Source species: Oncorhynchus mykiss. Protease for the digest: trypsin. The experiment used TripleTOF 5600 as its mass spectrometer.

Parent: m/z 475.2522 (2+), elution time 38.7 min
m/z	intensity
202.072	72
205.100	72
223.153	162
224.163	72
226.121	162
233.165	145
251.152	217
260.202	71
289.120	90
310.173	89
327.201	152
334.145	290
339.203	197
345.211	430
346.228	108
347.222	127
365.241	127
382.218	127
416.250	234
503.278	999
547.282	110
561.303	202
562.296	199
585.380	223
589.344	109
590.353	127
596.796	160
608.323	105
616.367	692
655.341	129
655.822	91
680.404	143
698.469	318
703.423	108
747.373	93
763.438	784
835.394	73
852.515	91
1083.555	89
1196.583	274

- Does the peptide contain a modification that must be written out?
  No modification to report.

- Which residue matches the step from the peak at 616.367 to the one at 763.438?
  The observed gap, 147.071, agrees with the residue mass of phenylalanine (F), 147.068.

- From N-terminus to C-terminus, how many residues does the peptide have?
  The peptide is 9 residues long.

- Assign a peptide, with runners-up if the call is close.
  DAFLSAPTK
Est. probability: 99%
Could also be: none

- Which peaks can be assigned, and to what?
  345.211  y3
416.250  y4
503.278  y5
616.367  y6
763.438  y7
382.218  y7^2
334.145  b3
327.201  y3-H2O

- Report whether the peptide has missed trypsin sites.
  The peptide contains none.

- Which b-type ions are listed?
  b3.

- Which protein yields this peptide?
  Collagen alpha-1(XII) chain (GSONMT00009192001, A0A060XAB2), residues 2566 to 2574 (shared; other genes: 10).

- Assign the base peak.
  m/z 503.278, ion y5, the last 5 residues (SAPTK), charge 1+.